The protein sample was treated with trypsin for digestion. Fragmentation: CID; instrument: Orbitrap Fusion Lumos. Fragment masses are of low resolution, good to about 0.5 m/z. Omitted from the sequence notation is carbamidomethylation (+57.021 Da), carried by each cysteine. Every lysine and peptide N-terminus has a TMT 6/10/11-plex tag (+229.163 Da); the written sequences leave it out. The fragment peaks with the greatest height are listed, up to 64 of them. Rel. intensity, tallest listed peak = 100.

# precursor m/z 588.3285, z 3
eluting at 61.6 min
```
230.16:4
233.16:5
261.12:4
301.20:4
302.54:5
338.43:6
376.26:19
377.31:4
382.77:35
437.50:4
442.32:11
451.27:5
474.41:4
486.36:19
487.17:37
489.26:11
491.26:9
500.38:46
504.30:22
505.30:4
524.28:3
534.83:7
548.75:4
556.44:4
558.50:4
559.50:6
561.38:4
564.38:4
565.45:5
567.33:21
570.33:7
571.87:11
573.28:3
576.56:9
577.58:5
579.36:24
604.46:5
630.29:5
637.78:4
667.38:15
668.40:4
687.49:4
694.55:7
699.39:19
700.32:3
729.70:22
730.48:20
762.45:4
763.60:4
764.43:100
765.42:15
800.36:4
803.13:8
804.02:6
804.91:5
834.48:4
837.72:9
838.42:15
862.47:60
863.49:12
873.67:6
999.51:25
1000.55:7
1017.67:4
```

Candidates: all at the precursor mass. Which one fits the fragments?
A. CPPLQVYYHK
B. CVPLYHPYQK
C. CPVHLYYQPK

Best fit: B
Matched ions (b and y): 5 for A, 16 for B and 9 for C.

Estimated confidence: very strong
Peak annotations: 376.26: y1, 377.31: y1 isotope, 382.77: y4++, 451.27: y5++, 486.36: y2-H2O, 489.26: b2, 491.26: b6-H2O++, 500.38: b6++, 504.30: y2, 505.30: y2 isotope, 548.75: b7++, 630.29: b8++, 637.78: y8++, 667.38: y3, 668.40: y3 isotope, 687.49: y9++, 699.39: b4, 700.32: b4 isotope, 764.43: y4, 765.42: y4 isotope, 862.47: b5, 863.49: b5 isotope, 999.51: b6, 1000.55: b6 isotope